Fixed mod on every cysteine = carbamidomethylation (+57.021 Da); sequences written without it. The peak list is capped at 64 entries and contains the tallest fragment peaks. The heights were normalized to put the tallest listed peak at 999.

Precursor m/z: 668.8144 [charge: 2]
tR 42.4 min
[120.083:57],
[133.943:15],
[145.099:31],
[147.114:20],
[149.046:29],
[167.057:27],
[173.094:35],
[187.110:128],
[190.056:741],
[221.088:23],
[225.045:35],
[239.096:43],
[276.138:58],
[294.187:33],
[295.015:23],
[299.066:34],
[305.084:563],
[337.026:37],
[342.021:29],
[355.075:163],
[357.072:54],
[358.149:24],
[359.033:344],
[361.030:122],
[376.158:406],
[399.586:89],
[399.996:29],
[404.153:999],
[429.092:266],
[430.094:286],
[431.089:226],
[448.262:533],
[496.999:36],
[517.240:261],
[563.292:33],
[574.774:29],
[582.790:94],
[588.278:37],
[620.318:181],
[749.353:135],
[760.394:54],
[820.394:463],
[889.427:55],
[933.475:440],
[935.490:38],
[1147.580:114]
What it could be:
1. (+42.01)-M(+15.99)DVIAEGDPGFK	99%
Precursor error: +9.4 ppm
Protein: Protein FAM114A2 (FAM114A2, Q9NRY5)
Protein positions: 185-196
Stretches of unproven order: P9-G10
Peaks accounted for: imm. F 120.08, y1 147.11, b1 190.06, y2 294.19, b2 305.08, a3 376.16, b3 404.15, y4 448.26, b4 517.24, y5 563.29, b5 588.28, y6 620.32, y7 749.35, y8 820.39, y9 933.48, y11 1147.58

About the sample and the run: Sample source (organism): Homo sapiens. The fragments were produced by HCD.